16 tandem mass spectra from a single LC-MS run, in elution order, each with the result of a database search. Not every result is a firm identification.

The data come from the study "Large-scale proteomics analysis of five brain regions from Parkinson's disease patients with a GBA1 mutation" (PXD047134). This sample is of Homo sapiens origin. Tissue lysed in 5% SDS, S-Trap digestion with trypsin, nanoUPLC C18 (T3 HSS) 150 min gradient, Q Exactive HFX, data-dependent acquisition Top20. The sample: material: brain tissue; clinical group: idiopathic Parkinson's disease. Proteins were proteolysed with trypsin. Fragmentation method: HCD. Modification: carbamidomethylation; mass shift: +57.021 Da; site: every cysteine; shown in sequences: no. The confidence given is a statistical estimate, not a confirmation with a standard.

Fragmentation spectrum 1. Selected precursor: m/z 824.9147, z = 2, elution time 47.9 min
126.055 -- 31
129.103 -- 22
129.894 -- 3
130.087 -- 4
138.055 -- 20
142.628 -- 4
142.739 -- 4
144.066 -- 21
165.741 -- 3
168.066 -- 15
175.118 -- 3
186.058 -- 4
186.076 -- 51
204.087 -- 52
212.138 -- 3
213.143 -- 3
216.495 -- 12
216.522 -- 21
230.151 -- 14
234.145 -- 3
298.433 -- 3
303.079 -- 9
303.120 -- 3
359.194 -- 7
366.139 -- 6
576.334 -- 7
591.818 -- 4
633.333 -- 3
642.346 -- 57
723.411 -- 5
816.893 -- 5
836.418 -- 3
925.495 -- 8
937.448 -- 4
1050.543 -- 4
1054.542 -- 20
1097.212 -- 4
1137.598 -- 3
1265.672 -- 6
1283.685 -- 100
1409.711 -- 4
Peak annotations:
mz,ion
234.15,y2
576.33,y6
723.41,y7
925.50,y9
1054.54,y10
591.82,y11^2
230.15,b2
359.19,b3
836.42,b8
937.45,b9
1050.54,b10
1137.60,b11
129.10,y1-H2O
130.09,y1-NH3
212.14,b2-H2O
138.06,HexNAc fragment oxonium
144.07,HexNAc fragment oxonium
168.07,HexNAc-2H2O oxonium
186.08,HexNAc-H2O oxonium
204.09,HexNAc oxonium
366.14,HexHexNAc oxonium
642.35,Y0^2
1283.69,Y0
Best match: TKETTFGATLSK plus O-linked sugar of composition HexNAc1Hex1 (+365.132 Da), site not determined
How sure: highly likely, 90%

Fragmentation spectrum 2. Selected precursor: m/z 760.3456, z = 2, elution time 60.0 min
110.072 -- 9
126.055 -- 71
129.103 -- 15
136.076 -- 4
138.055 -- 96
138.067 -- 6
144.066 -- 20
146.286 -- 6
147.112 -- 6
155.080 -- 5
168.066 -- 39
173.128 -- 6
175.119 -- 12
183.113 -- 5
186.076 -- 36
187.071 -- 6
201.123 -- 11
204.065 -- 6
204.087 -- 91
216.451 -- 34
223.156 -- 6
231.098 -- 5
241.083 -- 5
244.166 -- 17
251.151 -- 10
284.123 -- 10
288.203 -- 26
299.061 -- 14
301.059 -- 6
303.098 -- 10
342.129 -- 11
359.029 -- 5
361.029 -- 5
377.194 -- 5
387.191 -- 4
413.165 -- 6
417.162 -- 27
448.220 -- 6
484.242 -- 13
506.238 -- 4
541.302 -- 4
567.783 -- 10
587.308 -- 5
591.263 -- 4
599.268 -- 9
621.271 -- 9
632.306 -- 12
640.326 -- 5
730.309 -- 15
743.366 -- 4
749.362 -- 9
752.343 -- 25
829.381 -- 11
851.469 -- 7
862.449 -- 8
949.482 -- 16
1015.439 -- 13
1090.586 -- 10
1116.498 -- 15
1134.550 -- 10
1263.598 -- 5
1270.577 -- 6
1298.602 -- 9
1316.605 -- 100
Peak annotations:
mz,ion
147.11,y1
484.24,y4
599.27,y5
730.31,y6
829.38,y7
1015.44,y9
1116.50,y10
201.12,b2
587.31,b6
129.10,y1-H2O
183.11,b2-H2O
173.13,a2
138.06,HexNAc fragment oxonium
144.07,HexNAc fragment oxonium
168.07,HexNAc-2H2O oxonium
186.08,HexNAc-H2O oxonium
204.09,HexNAc oxonium
1316.61,Y0
187.07,GE internal
387.19,TGEV internal
136.08,immonium Y
Best match: VTTGEVMDYSSK with O-linked sugar of composition HexNAc1 (+203.079 Da) (unlocalised)
How sure: highly likely, 90%

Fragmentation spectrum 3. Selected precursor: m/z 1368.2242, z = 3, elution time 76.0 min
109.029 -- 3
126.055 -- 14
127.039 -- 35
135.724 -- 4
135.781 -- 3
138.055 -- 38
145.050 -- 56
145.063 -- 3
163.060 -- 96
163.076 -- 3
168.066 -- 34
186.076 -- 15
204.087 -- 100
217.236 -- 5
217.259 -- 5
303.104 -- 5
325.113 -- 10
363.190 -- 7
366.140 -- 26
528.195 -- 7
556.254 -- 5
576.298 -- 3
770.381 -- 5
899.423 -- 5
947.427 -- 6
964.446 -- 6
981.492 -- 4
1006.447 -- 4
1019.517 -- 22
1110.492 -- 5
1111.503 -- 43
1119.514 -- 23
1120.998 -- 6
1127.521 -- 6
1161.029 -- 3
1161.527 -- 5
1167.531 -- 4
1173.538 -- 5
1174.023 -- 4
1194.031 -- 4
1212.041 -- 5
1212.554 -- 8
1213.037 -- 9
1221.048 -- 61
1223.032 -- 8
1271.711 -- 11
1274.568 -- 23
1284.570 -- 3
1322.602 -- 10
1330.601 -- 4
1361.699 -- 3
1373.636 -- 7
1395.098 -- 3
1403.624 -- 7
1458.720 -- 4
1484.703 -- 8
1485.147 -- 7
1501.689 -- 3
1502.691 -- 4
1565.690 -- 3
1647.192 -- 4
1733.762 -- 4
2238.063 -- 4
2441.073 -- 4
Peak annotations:
mz,ion
363.19,y3
576.30,y5
770.38,y7
899.42,y8
1111.50,y10
556.25,y10^2
1274.57,y11
1373.64,y12
1501.69,y13
1127.52,b10
947.43,b9-NH3
1110.49,b10-NH3
138.06,HexNAc fragment oxonium
168.07,HexNAc-2H2O oxonium
186.08,HexNAc-H2O oxonium
204.09,HexNAc oxonium
366.14,HexHexNAc oxonium
528.20,Hex2HexNAc oxonium
1119.51,Y0^2
1221.05,Y1^2
1322.60,Y2^2
1403.62,Y3^2
1502.69,y13 13C
Best match: AGVNYTMQVYPDEGHNVSEK, carrying an N-glycan of composition HexNAc2Hex9 (+1864.634 Da) at an undetermined site
How sure: highly likely, 90%

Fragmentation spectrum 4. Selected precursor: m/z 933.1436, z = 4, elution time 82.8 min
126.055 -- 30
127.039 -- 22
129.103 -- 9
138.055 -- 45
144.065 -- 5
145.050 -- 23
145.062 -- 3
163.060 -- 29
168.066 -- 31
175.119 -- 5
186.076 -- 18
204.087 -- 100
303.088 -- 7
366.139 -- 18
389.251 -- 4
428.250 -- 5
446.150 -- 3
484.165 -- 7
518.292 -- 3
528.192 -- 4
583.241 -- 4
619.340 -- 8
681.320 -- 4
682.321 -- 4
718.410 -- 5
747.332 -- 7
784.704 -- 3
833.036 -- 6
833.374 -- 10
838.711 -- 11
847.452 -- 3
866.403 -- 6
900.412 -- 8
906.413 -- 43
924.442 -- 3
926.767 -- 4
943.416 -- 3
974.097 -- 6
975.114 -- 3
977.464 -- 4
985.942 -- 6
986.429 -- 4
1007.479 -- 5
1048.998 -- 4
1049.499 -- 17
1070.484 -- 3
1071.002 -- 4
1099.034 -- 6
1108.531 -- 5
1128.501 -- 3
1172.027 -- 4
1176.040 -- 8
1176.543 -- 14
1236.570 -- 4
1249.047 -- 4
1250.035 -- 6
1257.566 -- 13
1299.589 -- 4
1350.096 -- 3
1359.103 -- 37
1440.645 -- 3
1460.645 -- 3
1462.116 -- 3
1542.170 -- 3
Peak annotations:
mz,ion
175.12,y1
389.25,y3
518.29,y4
619.34,y5
718.41,y6
847.45,y7
1007.48,y8
1108.53,y9
138.06,HexNAc fragment oxonium
144.07,HexNAc fragment oxonium
168.07,HexNAc-2H2O oxonium
186.08,HexNAc-H2O oxonium
204.09,HexNAc oxonium
366.14,HexHexNAc oxonium
528.19,Hex2HexNAc oxonium
1070.48,Y0^2
1172.03,Y1^2
Best match: SDAVSHTGNYTCEVTELTR carrying about 1590 Da of N-glycan of unsettled composition
How sure: highly likely, 90%

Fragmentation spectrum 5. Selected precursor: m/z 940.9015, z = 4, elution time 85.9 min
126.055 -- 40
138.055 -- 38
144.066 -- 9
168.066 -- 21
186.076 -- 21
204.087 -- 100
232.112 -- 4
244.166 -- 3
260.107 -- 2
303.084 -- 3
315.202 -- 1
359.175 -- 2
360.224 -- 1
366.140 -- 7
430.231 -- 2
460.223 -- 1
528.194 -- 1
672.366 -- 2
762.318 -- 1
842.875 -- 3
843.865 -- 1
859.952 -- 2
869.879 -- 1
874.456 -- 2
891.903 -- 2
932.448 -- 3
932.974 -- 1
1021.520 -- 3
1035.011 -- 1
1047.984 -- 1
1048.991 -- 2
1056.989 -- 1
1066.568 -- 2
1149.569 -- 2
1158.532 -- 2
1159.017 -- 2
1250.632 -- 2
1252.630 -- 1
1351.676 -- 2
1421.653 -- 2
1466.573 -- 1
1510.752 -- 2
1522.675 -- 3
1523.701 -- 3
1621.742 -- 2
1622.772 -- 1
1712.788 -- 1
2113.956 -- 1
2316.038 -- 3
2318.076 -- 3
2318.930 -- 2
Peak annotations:
mz,ion
244.17,y2
315.20,y3
430.23,y4
672.37,y6
874.46,y8
1021.52,y9
1149.57,y10
1250.63,y11
1351.68,y12
138.06,HexNAc fragment oxonium
144.07,HexNAc fragment oxonium
168.07,HexNAc-2H2O oxonium
186.08,HexNAc-H2O oxonium
204.09,HexNAc oxonium
366.14,HexHexNAc oxonium
528.19,Hex2HexNAc oxonium
1056.99,Y0^2
1158.53,Y1^2
2316.04,Y1
Best match: GTNESDSATTQFTTEIDAPK plus an N-glycan near 1648 Da; its composition is open
How sure: highly likely, 90%

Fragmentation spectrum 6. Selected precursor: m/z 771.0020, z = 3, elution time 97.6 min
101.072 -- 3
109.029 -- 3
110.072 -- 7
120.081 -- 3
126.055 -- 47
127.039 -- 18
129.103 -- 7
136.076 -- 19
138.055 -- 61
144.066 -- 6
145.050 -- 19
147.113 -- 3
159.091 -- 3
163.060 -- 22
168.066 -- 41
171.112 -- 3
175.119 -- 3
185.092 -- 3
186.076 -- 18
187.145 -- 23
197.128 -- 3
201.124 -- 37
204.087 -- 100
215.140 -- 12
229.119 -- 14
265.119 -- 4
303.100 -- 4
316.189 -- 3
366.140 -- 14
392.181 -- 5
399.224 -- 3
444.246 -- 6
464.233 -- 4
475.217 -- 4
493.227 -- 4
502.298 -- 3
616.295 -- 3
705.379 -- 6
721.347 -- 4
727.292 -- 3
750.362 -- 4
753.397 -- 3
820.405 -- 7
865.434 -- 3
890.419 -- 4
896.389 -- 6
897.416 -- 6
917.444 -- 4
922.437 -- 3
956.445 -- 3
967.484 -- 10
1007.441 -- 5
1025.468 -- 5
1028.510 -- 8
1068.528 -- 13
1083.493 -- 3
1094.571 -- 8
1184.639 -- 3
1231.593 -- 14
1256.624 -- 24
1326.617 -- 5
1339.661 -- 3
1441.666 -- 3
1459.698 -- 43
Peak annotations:
mz,ion
147.11,y1
502.30,y5
865.43,y8
1028.51,y9
229.12,b2
392.18,b3
493.23,b4
129.10,y1-H2O
475.22,b4-H2O
201.12,a2
138.06,HexNAc fragment oxonium
144.07,HexNAc fragment oxonium
168.07,HexNAc-2H2O oxonium
186.08,HexNAc-H2O oxonium
204.09,HexNAc oxonium
366.14,HexHexNAc oxonium
1256.62,Y0
1459.70,Y1
265.12,YT internal
120.08,immonium F
136.08,immonium Y
Best match: DIYTFDGALN(+1054.37)K
How sure: highly likely, 90%
PTMs: an N-glycan of composition HexNAc2Hex4 on N10
Precursor mass error: +2.4 ppm
Residues whose order the peaks leave open: D1-I2, F5-D6, G7-N10

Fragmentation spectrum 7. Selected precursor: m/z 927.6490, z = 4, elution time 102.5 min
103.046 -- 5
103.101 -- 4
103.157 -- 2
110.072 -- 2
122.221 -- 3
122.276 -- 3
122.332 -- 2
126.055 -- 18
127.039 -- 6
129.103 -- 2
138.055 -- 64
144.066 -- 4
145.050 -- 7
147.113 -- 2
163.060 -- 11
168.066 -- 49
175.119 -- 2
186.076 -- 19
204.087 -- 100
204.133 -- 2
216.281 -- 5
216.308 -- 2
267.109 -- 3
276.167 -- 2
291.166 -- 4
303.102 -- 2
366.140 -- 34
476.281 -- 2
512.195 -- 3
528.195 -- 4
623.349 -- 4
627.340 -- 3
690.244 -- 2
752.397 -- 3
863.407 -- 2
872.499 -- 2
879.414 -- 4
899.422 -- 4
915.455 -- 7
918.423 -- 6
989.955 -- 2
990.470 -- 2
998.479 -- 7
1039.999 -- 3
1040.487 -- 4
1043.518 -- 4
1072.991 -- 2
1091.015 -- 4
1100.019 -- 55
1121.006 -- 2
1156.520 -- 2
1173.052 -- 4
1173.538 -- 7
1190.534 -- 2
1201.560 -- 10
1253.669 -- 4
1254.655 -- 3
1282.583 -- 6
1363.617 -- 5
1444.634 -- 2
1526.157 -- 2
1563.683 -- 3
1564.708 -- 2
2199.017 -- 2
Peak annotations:
mz,ion
175.12,y1
276.17,y2
476.28,y4
623.35,y5
752.40,y6
915.46,y7
1043.52,y8
1253.67,y10
627.34,y10^2
267.11,b2
138.06,HexNAc fragment oxonium
144.07,HexNAc fragment oxonium
168.07,HexNAc-2H2O oxonium
186.08,HexNAc-H2O oxonium
204.09,HexNAc oxonium
366.14,HexHexNAc oxonium
512.20,HexHexNAcFuc oxonium
528.20,Hex2HexNAc oxonium
998.48,Y0^2
1100.02,Y1^2
1173.05,Y1+Fuc^2
1201.56,Y2^2
1282.58,Y3^2
1363.62,Y4^2
1444.63,Y5^2
2199.02,Y1
110.07,immonium H
Best match: HENTSSSPIQYEFSLTR with an N-glycan of about 1712 Da, composition not settled
How sure: highly likely, 90%

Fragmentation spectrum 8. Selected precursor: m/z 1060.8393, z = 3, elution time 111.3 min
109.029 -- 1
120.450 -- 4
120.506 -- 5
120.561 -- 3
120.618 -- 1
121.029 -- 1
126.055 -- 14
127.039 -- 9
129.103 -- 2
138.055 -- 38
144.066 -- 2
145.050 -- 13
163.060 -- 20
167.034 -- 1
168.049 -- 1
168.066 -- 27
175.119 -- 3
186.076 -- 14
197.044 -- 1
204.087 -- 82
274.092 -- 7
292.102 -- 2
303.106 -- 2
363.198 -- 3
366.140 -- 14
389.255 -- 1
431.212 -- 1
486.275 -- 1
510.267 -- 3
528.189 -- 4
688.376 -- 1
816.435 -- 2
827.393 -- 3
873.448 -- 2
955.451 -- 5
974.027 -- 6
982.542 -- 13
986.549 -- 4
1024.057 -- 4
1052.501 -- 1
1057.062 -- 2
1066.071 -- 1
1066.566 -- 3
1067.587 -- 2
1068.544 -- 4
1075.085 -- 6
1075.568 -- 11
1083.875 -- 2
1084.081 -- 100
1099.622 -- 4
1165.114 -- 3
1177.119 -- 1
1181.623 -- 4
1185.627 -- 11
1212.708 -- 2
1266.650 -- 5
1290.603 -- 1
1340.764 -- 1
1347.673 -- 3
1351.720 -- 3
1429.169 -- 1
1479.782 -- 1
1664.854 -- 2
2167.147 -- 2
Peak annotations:
mz,ion
175.12,y1
363.20,y3
510.27,y4
389.26,b3
688.38,b6
816.44,b7
873.45,b8
986.55,b9
1099.62,b10
1212.71,b11
1340.76,b12
486.28,b4-NH3
138.06,HexNAc fragment oxonium
144.07,HexNAc fragment oxonium
168.07,HexNAc-2H2O oxonium
186.08,HexNAc-H2O oxonium
204.09,HexNAc oxonium
366.14,HexHexNAc oxonium
528.19,Hex2HexNAc oxonium
982.54,Y0^2
1084.08,Y1^2
1185.63,Y2^2
1266.65,Y3^2
1347.67,Y4^2
2167.15,Y1
Best match: KLFNGQQGIIIQNFSTR plus an N-glycan near 1216 Da; its composition is open
How sure: highly likely, 90%

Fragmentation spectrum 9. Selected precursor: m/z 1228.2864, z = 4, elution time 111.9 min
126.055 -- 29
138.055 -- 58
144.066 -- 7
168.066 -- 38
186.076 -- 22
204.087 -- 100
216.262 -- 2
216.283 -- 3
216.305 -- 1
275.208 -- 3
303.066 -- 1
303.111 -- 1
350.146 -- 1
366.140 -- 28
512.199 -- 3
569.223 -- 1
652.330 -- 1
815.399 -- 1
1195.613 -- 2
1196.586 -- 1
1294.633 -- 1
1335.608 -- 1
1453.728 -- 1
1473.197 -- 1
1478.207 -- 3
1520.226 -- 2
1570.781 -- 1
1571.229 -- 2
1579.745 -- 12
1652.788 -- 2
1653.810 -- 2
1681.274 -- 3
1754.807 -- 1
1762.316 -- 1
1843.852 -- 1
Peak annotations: -
Best match: unassigned

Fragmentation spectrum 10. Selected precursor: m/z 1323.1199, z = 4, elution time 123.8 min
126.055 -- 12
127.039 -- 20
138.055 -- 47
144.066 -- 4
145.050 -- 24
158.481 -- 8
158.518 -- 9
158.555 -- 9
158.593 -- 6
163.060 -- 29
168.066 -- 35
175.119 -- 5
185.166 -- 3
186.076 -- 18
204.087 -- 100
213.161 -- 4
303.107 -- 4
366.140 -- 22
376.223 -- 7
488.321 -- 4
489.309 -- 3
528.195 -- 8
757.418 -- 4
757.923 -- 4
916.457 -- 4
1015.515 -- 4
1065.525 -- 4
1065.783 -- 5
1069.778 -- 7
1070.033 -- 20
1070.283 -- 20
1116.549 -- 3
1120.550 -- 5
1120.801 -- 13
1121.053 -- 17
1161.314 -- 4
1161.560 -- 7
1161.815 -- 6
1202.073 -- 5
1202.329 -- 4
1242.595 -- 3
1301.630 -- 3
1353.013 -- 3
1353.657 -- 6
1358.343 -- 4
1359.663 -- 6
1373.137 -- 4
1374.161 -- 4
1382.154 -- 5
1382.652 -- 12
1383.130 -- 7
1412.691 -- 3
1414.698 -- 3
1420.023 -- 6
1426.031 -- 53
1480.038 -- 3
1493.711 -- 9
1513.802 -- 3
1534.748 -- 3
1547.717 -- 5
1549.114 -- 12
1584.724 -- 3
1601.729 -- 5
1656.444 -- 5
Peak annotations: -
Best match: unassigned

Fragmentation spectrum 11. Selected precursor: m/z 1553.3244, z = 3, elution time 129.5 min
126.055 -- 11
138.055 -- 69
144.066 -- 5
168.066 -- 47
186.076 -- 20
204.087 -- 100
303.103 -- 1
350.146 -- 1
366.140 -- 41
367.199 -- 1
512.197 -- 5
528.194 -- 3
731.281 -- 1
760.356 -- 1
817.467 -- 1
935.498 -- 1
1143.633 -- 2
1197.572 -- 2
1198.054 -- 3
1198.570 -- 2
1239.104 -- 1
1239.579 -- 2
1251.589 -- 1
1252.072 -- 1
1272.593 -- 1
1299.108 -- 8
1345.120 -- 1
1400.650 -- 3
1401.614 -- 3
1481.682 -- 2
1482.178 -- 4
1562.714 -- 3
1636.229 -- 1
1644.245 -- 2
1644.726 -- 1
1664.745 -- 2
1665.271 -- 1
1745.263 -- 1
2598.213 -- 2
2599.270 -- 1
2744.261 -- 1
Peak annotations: -
Best match: unassigned

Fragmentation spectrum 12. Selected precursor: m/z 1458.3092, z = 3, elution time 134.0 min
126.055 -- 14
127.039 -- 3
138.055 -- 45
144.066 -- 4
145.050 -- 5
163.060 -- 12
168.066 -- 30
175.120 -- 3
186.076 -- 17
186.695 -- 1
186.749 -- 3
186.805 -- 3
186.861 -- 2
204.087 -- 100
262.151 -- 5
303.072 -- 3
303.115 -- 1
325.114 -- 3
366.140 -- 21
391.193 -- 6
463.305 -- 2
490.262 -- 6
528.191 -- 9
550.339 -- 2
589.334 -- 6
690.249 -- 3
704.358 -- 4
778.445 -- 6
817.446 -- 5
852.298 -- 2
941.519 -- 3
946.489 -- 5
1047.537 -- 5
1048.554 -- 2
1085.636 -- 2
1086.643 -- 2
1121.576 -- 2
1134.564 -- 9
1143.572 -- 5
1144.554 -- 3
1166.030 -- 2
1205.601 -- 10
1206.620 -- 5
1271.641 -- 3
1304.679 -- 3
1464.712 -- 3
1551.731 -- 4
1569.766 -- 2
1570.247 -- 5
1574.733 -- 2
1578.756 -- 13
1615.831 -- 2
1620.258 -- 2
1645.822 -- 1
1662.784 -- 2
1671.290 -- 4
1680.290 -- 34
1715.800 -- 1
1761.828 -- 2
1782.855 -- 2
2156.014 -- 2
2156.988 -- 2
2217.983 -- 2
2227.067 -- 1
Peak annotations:
mz,ion
175.12,y1
262.15,y2
391.19,y3
490.26,y4
589.33,y5
704.36,y6
817.45,y7
946.49,y8
1047.54,y9
1134.56,y10
1205.60,y11
1304.68,y12
1464.71,y13
1551.73,y14
463.31,b4
550.34,b5
778.45,b7
941.52,b8
1143.57,b10
1271.64,b11
138.06,HexNAc fragment oxonium
144.07,HexNAc fragment oxonium
168.07,HexNAc-2H2O oxonium
186.08,HexNAc-H2O oxonium
204.09,HexNAc oxonium
366.14,HexHexNAc oxonium
528.19,Hex2HexNAc oxonium
1578.76,Y0^2
1680.29,Y1^2
Best match: LVIHSLDYSDQGN(+1216.42)YSCVASTELDVVESR
How sure: highly likely, 90%
PTMs: an N-glycan of composition HexNAc2Hex5 on N13
Precursor mass error: +2.6 ppm
Residues whose order the peaks leave open: L1-H4, L6-D7, S9-D10, G12-Y14

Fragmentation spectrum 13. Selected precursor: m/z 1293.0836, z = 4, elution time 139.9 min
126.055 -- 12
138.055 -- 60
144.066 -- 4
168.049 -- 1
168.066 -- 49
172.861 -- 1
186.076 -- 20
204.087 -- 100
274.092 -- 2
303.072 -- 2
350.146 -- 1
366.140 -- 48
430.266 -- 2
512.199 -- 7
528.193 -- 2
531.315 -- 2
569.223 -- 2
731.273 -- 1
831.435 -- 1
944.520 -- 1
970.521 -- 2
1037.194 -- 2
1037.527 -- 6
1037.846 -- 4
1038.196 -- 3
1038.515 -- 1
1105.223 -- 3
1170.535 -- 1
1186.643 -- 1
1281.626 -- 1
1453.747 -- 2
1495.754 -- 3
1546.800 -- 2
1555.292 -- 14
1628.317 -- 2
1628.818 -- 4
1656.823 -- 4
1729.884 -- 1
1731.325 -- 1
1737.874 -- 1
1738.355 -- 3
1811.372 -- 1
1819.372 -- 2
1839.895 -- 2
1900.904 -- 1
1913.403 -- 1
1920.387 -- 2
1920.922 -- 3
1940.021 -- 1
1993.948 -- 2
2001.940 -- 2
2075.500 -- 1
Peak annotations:
mz,ion
430.27,y4
531.32,y5
831.44,y7
944.52,y8
1186.64,y10
1940.02,y17
970.52,y17^2
1038.52,b19^2
138.06,HexNAc fragment oxonium
144.07,HexNAc fragment oxonium
168.07,HexNAc-2H2O oxonium
186.08,HexNAc-H2O oxonium
204.09,HexNAc oxonium
274.09,NeuAc-H2O oxonium
366.14,HexHexNAc oxonium
512.20,HexHexNAcFuc oxonium
528.19,Hex2HexNAc oxonium
1037.19,Y1^3
1453.75,Y0^2
1555.29,Y1^2
1628.32,Y1+Fuc^2
1656.82,Y2^2
1037.53,Y1^3 13C
1628.82,Y1+Fuc^2 13C
Best match: VDHESLNATPQVAMQVLEIHYTPSVK with an N-glycan of about 2263 Da, composition not settled
How sure: highly likely, 90%

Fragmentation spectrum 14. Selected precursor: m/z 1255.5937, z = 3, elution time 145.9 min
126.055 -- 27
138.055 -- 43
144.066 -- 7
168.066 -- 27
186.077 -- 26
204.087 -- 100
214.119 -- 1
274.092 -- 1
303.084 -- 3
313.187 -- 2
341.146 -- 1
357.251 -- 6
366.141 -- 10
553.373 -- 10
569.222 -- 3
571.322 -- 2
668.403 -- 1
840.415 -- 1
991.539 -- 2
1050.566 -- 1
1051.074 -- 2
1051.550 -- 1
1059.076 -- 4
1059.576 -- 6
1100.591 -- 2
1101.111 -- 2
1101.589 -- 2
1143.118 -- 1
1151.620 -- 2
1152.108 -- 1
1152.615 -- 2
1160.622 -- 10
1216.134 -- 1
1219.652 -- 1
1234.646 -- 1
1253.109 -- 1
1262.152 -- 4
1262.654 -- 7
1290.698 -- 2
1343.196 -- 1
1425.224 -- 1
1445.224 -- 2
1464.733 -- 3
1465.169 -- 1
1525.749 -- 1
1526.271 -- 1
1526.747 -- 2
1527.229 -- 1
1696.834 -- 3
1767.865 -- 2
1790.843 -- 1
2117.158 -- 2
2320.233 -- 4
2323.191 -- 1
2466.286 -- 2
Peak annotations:
mz,ion
357.25,y3
553.37,y5
668.40,y6
991.54,y8
1219.65,y10
1290.70,y11
214.12,b2
313.19,b3
138.06,HexNAc fragment oxonium
144.07,HexNAc fragment oxonium
168.07,HexNAc-2H2O oxonium
186.08,HexNAc-H2O oxonium
204.09,HexNAc oxonium
366.14,HexHexNAc oxonium
1059.08,Y0^2
1160.62,Y1^2
1262.15,Y2^2
1343.20,Y3^2
2117.16,Y0
2320.23,Y1
2466.29,Y1+Fuc
1059.58,Y0^2 13C
1262.65,Y2^2 13C
Best match: VNVVN(+1647.61)STLAEVHWDPVPLK
How sure: highly likely, 90%
PTMs: an N-glycan of composition HexNAc5Hex3Fuc1 on N5
Precursor mass error: +3.8 ppm
Residues whose order the peaks leave open: V1-N2, V4-L8, E10-V11, H12-W13, P15-V16, P17-K19

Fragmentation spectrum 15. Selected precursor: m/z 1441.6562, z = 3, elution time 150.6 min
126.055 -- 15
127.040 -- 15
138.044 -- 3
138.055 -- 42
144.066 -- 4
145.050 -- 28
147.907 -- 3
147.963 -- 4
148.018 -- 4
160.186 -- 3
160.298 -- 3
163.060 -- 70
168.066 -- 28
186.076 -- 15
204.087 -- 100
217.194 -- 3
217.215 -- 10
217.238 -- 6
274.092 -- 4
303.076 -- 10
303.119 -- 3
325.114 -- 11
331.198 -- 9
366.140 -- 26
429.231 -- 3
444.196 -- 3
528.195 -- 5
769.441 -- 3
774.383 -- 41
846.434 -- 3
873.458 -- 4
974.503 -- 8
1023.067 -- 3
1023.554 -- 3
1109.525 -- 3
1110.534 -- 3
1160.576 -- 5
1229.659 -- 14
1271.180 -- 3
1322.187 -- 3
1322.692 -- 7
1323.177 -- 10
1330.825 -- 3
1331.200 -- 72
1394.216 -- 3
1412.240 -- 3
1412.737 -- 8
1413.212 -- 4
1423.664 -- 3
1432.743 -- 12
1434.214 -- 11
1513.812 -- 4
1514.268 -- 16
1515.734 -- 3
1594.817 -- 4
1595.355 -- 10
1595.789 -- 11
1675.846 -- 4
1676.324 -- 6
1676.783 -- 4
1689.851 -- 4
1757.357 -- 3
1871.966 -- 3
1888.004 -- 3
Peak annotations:
mz,ion
331.20,y3
774.38,y7
873.46,y8
974.50,y9
1160.58,y10
1689.85,y15
429.23,b4
769.44,b7
138.06,HexNAc fragment oxonium
144.07,HexNAc fragment oxonium
168.07,HexNAc-2H2O oxonium
186.08,HexNAc-H2O oxonium
204.09,HexNAc oxonium
366.14,HexHexNAc oxonium
528.20,Hex2HexNAc oxonium
1229.66,Y0^2
1331.20,Y1^2
1432.74,Y2^2
1594.82,Y4^2
1675.85,Y5^2
Best match: SLEVLN(+1864.63)LSSNKLWTVPTNMPSK
How sure: highly likely, 90%
PTMs: an N-glycan of composition HexNAc2Hex9 on N6
Precursor mass error: +4.4 ppm
Residues whose order the peaks leave open: S1-V4, L5-L7, S8-L12, P16-M19, P20-K22

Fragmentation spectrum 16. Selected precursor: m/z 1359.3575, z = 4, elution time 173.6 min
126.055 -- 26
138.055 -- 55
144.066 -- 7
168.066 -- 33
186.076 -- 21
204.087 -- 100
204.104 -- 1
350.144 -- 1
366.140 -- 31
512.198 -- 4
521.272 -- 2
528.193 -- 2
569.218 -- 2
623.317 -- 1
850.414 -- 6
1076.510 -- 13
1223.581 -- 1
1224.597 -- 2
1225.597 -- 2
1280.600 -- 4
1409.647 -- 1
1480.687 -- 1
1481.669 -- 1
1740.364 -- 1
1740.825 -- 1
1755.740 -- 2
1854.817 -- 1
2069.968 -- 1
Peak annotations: -
Best match: no confident match